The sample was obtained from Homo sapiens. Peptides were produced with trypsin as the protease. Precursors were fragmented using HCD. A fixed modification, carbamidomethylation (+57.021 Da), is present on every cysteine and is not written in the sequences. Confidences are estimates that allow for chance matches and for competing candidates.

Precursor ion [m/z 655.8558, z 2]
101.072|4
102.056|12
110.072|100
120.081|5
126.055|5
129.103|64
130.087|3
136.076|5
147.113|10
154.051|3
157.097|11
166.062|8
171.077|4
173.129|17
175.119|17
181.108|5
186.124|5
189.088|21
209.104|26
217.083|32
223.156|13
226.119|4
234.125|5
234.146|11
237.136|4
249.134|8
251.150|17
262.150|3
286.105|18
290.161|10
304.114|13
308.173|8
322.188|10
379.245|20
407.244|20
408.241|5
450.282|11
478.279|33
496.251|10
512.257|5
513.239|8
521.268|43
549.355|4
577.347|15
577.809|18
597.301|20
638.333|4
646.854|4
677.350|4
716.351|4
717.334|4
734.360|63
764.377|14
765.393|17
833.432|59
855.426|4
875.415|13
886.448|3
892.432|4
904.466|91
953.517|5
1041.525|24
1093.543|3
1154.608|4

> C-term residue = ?
It is arginine (R).

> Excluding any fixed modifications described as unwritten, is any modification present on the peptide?
No, there is none to report.

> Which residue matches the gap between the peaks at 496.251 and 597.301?
The gap comes to 101.050. The residue that fits is threonine (T), residue mass 101.048.

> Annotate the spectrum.
m/z 175.119: y1+
m/z 262.150: y2+
m/z 496.251: y4+
m/z 597.301: y5+
m/z 734.360: y6+
m/z 833.432: y7+
m/z 904.466: y8+
m/z 1041.525: y9+
m/z 521.268: y9++
m/z 1154.608: y10+
m/z 577.809: y10++
m/z 157.097: b2+
m/z 407.244: b4+
m/z 478.279: b5+
m/z 577.347: b6+
m/z 716.351: y6-H2O+
m/z 717.334: y6-NH3+
m/z 886.448: y8-H2O+
m/z 512.257: y9-H2O++
m/z 129.103: a2+
m/z 379.245: a4+
m/z 450.282: a5+
m/z 549.355: a6+
m/z 646.854: precursor-H2O++
m/z 181.108: int HA-CO
m/z 209.104: int HA
m/z 223.156: int LH-CO
m/z 237.136: int VH
m/z 251.150: int LH
m/z 308.173: int HAV
m/z 322.188: int LHA
m/z 110.072: imm(H)
m/z 136.076: imm(Y)

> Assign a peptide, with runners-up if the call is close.
GVLHAVHTAYSR
Probability: 99%

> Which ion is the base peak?
m/z 110.072 is labelled imm(H), which refers to the immonium ion of histidine.